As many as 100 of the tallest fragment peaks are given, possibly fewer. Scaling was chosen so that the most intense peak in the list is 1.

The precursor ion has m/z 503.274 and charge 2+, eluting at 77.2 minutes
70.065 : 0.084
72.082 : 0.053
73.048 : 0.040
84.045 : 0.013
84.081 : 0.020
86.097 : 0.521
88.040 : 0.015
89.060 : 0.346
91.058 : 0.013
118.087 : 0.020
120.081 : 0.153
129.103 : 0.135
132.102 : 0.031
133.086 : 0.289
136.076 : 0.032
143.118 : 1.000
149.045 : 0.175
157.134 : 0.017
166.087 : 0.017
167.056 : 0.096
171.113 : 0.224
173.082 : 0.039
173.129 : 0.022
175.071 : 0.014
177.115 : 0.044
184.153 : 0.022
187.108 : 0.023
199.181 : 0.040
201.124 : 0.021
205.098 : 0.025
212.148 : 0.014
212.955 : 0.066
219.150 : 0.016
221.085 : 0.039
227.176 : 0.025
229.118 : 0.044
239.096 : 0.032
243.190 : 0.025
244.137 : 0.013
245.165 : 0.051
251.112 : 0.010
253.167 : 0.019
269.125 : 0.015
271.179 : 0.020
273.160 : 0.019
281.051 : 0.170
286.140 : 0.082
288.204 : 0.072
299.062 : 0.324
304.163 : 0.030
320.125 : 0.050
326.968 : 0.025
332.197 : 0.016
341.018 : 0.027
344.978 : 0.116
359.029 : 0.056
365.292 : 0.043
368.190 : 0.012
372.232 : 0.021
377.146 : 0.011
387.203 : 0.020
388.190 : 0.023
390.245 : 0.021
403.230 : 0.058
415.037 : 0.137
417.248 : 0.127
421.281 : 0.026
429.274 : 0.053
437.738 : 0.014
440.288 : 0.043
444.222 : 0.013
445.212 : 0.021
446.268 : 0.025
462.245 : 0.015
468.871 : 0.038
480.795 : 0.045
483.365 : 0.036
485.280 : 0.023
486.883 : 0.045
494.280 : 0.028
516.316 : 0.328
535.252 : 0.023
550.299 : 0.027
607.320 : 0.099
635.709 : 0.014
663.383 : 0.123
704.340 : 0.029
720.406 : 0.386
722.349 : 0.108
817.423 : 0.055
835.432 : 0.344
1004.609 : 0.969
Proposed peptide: GLDGFVERI
Confidence: 0.99
Modifications: none
Monoisotopic mass: 1004.5291 Da
Cleavages seen: 7 of 8
Order not fixed by the main ion series: G1-L2
Fragment annotation: 143.118 -> a2; 86.097 -> imm. L/I; 720.406 -> y6; 835.432 -> y7; 516.316 -> y4; 171.113 -> b2; 120.081 -> imm. F; 417.248 -> y3; 663.383 -> y5; 286.140 -> b3; 288.204 -> y2; 817.423 -> y7-H2O; 72.082 -> imm. V; 320.125 -> internal DGF; 229.118 -> internal LD; 132.102 -> y1; 205.098 -> internal GF; 201.124 -> internal LD-CO; 271.179 -> y2-NH3; 332.197 -> y5^2+; 88.040 -> imm. D; 84.045 -> imm. E-H2O

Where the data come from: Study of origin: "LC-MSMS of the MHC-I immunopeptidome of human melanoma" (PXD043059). The specimen is from Homo sapiens. Sample details: extract: MHC class I immunoprecipitated peptides. These are peptides measured without any protease digest. Spectrometer: orbitrap.